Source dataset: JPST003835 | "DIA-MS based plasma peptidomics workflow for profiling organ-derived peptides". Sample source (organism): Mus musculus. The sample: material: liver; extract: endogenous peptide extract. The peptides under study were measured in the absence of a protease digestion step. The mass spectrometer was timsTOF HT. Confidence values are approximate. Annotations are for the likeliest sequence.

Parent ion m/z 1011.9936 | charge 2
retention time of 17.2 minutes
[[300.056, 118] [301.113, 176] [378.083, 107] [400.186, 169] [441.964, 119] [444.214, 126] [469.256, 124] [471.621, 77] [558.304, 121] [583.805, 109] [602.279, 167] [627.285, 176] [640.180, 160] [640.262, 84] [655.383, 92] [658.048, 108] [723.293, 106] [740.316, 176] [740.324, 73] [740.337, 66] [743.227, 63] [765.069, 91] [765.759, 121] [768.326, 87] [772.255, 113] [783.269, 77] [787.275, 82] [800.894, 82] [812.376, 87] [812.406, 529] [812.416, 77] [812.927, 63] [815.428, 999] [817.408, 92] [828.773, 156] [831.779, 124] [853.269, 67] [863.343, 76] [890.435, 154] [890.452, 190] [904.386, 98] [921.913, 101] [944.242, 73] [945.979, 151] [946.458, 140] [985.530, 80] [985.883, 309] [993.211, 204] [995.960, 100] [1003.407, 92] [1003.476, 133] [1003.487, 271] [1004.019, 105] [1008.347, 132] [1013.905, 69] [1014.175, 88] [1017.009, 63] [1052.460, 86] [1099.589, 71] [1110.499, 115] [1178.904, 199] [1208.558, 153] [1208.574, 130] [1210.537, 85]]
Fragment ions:
mz,ion
815.428,y7
985.530,y9 +AV
1099.589,y10 +N
812.406,y15^2+
890.452,y17^2+ +GV
301.113,b3 +NEG
400.186,b4 +V
740.324,b7 +PEN
1208.558,b12
945.979,b18^2+
444.214,y4-NH3
946.458,y18-NH3^2+
723.293,b7-NH3
1003.476,precursor-NH3^2+
First choice: NEGVPENPSNAVPEKTQVN
Certainty: high
Alternative assignments: none
Modified residues: none
Theoretical neutral mass: 2021.9654 Da
Precursor error: +3.6 ppm
Matched intensity: 35%
Protein match: Small ribosomal subunit protein uS15m (Mrps15, Q9DC71)
Residues: 240-258
Taxon: Mus musculus
Residues whose order the peaks leave open: N1-E2, P5-N7, P8-S9, A11-V12, P13-V18